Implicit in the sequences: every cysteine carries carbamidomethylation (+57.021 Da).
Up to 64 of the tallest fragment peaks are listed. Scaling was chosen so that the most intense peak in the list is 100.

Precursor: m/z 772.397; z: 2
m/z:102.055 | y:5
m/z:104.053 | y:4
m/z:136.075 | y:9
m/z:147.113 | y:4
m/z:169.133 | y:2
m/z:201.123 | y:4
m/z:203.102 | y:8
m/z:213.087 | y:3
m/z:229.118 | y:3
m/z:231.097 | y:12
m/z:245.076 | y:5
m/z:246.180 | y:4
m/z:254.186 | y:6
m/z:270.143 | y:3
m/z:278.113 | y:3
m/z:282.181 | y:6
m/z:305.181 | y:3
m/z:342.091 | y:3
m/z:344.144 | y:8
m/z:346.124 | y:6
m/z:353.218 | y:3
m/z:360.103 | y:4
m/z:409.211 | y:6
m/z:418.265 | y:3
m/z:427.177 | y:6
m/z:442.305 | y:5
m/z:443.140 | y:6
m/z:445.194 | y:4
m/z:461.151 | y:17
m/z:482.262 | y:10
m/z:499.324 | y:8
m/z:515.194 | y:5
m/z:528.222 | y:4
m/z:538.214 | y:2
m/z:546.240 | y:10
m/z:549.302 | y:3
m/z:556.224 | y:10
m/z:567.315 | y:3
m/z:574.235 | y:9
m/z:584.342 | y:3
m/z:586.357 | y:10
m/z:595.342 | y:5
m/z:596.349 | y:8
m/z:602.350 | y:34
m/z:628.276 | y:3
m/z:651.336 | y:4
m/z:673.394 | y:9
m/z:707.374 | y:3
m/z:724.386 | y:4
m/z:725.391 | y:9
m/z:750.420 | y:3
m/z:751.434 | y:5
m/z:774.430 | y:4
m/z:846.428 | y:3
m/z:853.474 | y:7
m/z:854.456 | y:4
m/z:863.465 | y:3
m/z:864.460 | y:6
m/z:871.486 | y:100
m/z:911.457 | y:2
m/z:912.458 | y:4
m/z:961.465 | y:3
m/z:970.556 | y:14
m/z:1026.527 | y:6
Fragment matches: imm E = 102.055, y1 = 147.113, int SL = 201.123, a2 = 203.102, b2-H2O = 213.087, int DL = 229.118, b2 = 231.097, int ED = 245.076, int PTA = 270.143, y3 = 305.181, int EDD-H2O = 342.091, int DDL = 344.144, b3 = 346.124, int EDD = 360.103, y4 = 418.265, b4-H2O = 443.140, b4 = 461.151, a5 = 546.240, b5-H2O = 556.224, int PTAPSL = 567.315, b5 = 574.235, y6-H2O = 584.342, y6 = 602.350, y8 = 774.430, y9-H2O = 853.474, y9-NH3 = 854.456, y9 = 871.486, y10 = 970.556
Top hit: TEDDLVPTAPSLGTK (0.99)
Chemical formula: C66H110N16O26
Calculated mass: 1542.7777 Da
Share of listed intensity explained: 62%
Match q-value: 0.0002
Observed mass: 1542.779 Da

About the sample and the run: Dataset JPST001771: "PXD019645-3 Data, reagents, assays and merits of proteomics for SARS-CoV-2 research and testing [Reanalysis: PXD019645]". Sample details: material: cells. Digested with trypsin. Instrument | Orbitrap Fusion Lumos.